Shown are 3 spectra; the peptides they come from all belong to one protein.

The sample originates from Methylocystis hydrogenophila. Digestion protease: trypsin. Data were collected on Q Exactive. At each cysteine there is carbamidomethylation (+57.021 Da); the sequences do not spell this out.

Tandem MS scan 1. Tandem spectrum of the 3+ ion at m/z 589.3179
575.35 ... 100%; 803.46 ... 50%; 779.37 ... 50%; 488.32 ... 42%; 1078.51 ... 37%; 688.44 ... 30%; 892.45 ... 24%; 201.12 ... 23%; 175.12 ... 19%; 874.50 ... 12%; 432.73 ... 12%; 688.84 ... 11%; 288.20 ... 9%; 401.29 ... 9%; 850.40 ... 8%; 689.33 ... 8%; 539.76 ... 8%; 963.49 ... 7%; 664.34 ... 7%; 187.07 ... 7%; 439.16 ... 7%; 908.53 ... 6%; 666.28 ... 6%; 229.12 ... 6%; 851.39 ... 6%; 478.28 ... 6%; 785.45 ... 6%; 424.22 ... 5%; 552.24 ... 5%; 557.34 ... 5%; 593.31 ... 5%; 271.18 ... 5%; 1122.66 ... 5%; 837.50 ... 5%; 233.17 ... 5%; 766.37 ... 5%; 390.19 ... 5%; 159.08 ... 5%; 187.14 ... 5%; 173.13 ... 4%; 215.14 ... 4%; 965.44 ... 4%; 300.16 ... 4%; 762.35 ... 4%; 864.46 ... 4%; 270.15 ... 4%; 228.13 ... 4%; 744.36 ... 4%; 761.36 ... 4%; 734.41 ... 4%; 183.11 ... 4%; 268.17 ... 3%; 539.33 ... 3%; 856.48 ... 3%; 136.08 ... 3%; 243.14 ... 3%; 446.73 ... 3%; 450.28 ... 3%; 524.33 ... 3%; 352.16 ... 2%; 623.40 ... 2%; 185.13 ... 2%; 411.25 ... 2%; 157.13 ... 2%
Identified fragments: y1 (175.12) | y2 (288.20) | y3 (401.29) | y4 (488.32) | y5 (575.35) | y6 (688.44) | y7 (803.46) | y8 (874.50) | b2 (228.13) | b4 (478.28) | b5 (593.31) | b6 (664.34) | b7 (779.37) | b7++ (390.19) | b8 (892.45) | b8++ (446.73) | b9 (963.49) | b10 (1078.51) | b10++ (539.76) | y2-NH3 (271.18) | y5-H2O (557.34) | y7-H2O (785.45) | y8-H2O (856.48) | b7-H2O (761.36) | b7-NH3 (762.35) | a4 (450.28) | a8 (864.46) | int. LA-CO (157.13) | int. DA-CO (159.08) | int. LS-CO (173.13) | int. LS-H2O (183.11) | int. LA (185.13) | int. DA (187.07) | int. LS (201.12) | int. DL (229.12) | int. ADL (300.16) | int. HDAD (439.16)
Best hit: LNLHDADLADLSSLLR (confidence 0.99)

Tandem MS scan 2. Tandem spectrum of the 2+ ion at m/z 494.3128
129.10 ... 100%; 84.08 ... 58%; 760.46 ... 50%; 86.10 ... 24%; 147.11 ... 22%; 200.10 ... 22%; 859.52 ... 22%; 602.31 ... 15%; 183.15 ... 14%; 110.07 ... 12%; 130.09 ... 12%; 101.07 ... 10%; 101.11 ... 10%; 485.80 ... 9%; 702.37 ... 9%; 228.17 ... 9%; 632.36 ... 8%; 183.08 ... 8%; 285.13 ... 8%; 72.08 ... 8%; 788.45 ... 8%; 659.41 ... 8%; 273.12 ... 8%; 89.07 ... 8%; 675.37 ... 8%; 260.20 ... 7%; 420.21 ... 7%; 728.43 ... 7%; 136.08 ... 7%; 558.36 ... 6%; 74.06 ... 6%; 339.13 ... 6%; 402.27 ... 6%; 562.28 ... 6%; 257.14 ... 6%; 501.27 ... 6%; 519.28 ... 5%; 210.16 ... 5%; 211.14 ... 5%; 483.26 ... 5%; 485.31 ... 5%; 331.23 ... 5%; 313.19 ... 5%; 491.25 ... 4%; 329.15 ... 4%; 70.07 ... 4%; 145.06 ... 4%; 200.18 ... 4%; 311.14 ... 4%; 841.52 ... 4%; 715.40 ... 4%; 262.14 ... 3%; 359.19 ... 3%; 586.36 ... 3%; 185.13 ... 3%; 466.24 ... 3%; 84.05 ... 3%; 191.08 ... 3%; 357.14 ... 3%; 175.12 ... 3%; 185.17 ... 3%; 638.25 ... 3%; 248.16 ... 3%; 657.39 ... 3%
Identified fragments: y1 (147.11) | y2 (260.20) | y3 (331.23) | y4 (402.27) | y6 (558.36) | y7 (659.41) | y8 (760.46) | y9 (859.52) | b2 (228.17) | b6 (586.36) | b7 (657.39) | b8 (728.43) | b9 (841.52) | y1-H2O (129.10) | y1-NH3 (130.09) | b2-H2O (210.16) | b2-NH3 (211.14) | a1 (101.11) | a2 (200.18) | prec-H2O++ (485.31) | prec-NH3++ (485.80) | int. VTTG (359.19) | V immonium (72.08) | T immonium (74.06) | K-NH3 immonium (84.08) | L/I immonium (86.10)
Best hit: KVTTGVAAIK (confidence 0.99)

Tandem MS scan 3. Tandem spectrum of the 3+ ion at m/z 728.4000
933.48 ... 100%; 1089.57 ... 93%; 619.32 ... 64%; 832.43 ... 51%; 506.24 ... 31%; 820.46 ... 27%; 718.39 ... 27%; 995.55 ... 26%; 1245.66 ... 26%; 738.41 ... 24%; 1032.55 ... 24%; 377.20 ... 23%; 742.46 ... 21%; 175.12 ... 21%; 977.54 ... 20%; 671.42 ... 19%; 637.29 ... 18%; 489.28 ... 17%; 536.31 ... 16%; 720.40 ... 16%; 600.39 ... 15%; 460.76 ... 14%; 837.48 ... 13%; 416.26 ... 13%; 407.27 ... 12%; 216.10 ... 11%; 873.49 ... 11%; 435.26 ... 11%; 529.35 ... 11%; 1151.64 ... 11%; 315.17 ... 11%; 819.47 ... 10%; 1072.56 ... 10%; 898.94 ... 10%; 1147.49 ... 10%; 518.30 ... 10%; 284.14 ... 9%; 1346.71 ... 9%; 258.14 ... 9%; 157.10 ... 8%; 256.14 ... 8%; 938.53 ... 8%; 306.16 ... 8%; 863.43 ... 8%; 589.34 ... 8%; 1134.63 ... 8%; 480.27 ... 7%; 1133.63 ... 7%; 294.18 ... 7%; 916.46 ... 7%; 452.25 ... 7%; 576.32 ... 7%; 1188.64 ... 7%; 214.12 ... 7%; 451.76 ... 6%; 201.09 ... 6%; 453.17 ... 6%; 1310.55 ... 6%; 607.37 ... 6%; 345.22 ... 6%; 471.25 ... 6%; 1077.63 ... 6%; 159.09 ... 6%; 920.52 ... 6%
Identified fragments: y1 (175.12) | y2 (306.16) | y3 (377.20) | y4 (506.24) | y5 (619.32) | y6 (718.39) | y7 (832.43) | y8 (933.48) | y9 (1032.55) | y10 (1089.57) | y11 (1188.64) | y12 (1245.66) | y13 (1346.71) | b7 (738.41) | b8 (837.48) | b9 (938.53) | b10 (995.55) | b12 (1151.64) | y8-NH3 (916.46) | b4-NH3 (435.26) | b5-NH3 (536.31) | b7-H2O (720.40) | b8-H2O (819.47) | b8-NH3 (820.46) | b9-H2O (920.52) | b10-H2O (977.54) | b12-H2O (1133.63) | int. GV (157.10) | int. EA (201.09) | int. NV (214.12) | int. TN (216.10) | int. VTG (258.14) | int. NVT (315.17) | b12-H2O M+1 (1134.63)
Best hit: QPILTANVTGVGVTNVLEAMR (confidence 0.99)

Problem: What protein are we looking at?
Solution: GDP-mannose 4,6-dehydratase (gmd, A0A3G8M7U0, Methylocystis rosea).

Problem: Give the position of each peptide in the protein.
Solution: LNLHDADLADLSSLLR (55-70), QPILTANVTGVGVTNVLEAMR (95-115), KVTTGVAAIK (195-204).

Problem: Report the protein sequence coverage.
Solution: Of 327 residues, they cover 47 (14%).